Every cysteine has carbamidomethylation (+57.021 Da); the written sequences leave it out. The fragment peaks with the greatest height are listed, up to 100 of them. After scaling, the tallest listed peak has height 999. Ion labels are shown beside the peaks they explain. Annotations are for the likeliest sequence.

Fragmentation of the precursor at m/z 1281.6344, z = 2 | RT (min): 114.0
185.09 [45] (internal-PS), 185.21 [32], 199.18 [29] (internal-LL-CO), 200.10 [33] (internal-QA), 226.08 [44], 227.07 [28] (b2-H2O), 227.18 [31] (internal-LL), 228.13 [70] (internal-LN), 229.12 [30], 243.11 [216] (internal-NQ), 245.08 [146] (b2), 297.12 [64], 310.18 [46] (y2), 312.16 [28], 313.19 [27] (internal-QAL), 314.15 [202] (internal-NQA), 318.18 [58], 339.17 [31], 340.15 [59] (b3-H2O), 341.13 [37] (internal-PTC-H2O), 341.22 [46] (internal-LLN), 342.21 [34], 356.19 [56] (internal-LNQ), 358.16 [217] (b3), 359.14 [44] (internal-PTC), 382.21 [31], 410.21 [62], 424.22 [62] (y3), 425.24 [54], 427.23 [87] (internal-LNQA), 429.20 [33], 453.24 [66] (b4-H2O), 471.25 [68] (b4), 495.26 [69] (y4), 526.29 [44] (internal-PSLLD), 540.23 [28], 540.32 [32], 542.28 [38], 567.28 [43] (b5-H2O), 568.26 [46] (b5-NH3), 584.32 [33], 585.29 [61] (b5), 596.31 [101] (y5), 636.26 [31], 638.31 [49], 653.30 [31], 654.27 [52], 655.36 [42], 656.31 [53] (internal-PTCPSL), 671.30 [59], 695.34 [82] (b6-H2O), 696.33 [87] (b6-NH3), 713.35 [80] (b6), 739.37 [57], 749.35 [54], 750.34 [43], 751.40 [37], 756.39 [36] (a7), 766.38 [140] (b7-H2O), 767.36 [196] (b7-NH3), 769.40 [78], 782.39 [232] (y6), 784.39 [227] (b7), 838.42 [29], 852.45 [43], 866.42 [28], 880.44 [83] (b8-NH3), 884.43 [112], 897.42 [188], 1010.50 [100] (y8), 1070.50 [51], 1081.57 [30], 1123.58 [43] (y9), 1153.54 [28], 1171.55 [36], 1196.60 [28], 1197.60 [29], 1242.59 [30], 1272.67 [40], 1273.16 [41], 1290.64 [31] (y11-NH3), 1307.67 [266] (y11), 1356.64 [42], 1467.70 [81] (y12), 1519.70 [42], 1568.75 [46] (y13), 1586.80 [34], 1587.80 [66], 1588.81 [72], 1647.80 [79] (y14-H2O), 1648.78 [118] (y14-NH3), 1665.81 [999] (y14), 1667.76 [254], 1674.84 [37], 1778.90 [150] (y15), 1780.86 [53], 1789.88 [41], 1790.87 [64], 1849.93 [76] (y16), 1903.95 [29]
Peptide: EDLLNQALPTCPSLLDWTANYK (high)
Modified residues: only the fixed ones | Monoisotopic mass: 2561.2472 Da | Mass error: +2.8 ppm | Explained intensity: 66% | Organism: Bombyx mori | Precursor neutral mass: 2561.254 Da | Order not fixed by the main ion series: E1-D2, P12-S13, L15-D16, Y21-K22

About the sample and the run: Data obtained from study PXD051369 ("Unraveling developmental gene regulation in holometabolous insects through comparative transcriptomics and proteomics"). The sample derives from Bombyx mori. Sample details: material: whole animal; time: pupa, day 3 post-pupation; stage: pupa. Protease for the digest: trypsin. For these measurements the instrument was Orbitrap Exploris 480 and fragmentation was done by HCD.